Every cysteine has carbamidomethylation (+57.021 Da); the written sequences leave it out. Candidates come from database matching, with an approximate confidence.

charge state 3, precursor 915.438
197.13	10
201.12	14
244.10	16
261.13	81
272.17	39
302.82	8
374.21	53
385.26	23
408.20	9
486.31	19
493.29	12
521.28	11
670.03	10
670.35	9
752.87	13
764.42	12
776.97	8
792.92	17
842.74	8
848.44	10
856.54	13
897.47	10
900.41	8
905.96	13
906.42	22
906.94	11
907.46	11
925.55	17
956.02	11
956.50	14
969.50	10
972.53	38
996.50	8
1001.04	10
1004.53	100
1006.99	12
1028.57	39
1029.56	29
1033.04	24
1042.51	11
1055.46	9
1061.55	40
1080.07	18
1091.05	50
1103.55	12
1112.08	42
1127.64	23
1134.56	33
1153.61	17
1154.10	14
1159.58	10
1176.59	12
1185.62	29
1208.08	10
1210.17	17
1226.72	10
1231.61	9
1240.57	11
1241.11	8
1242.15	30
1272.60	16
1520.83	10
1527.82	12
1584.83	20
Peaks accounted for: y16^2 1006.99, y17^2 +A 1042.51, y18^2 +P 1091.05, y19^2 +S 1134.56, y20^2 +M(ox) 1208.08, y21^2 +E 1272.60, b2 +TV 201.12, y6-18 670.35, y9-17 1103.55
Rank 1: TVEM(ox)SPAYTEEELKRFEEELAAR (prob. 90%)
Monoisotopic mass: 2743.3011 Da
Bond coverage: 6 of 22
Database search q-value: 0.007
Protein: Nucleobindin-1 (Nucb1, Q02819)
Position in protein: 334-356
Stretches of unproven order: T1-V2, Y8-R23
Another precursor seems to contribute: IM(ox)LFTGGPPTQGPGM(ox)VVGDELKTPIR/3 at m/z 915.15, with b2 261.13, b3 374.21, y3 385.26, y4 486.31, b4 521.28, y9 1028.57, y10 1127.64, b11 1159.58, y11 1226.72, y14 1527.82, y15 1584.83

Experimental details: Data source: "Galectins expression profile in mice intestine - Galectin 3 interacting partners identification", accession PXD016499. Origin (species): Mus musculus. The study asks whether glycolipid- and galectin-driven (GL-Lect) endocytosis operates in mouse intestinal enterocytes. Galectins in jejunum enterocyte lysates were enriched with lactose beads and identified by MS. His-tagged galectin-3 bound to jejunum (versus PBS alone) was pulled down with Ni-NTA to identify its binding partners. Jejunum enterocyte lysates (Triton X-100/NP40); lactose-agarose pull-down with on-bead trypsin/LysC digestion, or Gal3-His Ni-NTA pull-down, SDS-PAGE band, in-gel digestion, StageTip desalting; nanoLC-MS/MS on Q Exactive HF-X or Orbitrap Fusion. Sample conditions: strain: C57BL/6; material: jejunum enterocytes. Digestion was done with trypsin. Spectra were acquired by HCD fragmentation.